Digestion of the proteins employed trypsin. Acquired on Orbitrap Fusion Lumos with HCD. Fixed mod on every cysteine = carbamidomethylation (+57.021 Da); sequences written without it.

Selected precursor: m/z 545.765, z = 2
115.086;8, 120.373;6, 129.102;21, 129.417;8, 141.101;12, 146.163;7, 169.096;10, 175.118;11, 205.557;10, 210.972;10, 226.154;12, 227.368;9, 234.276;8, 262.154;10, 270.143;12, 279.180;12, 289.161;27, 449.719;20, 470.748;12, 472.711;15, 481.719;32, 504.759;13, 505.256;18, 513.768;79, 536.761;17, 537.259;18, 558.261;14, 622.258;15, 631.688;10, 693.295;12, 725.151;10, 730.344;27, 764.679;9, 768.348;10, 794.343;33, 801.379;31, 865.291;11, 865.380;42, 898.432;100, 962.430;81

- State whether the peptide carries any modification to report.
  Reportable modification: yes; oxidation on M7.

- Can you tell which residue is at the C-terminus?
  Arginine (R).

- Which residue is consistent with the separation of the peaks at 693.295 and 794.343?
  Here the gap is 101.048, a match for threonine (T) with its residue mass of 101.048.

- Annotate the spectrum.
  175.118 y1+; 289.161 y2+; 622.258 y5+; 693.295 y6+; 794.343 y7+; 865.380 y8+; 962.430 y9+; 481.719 y9++; 226.154 b2+; 558.261 y5-CH4SO+; 730.344 y7-CH4SO+; 801.379 y8-CH4SO+; 898.432 y9-CH4SO+; 449.719 y9-CH4SO++; 472.711 y9-H2O++; 279.180 b3-H2O+; 513.768 prec-CH4SO++; 536.761 prec-H2O++; 537.259 prec-NH3++; 270.143 int(PAT)

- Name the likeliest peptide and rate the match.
  KPATAGM[Oxidation]ENR
How sure: 0.99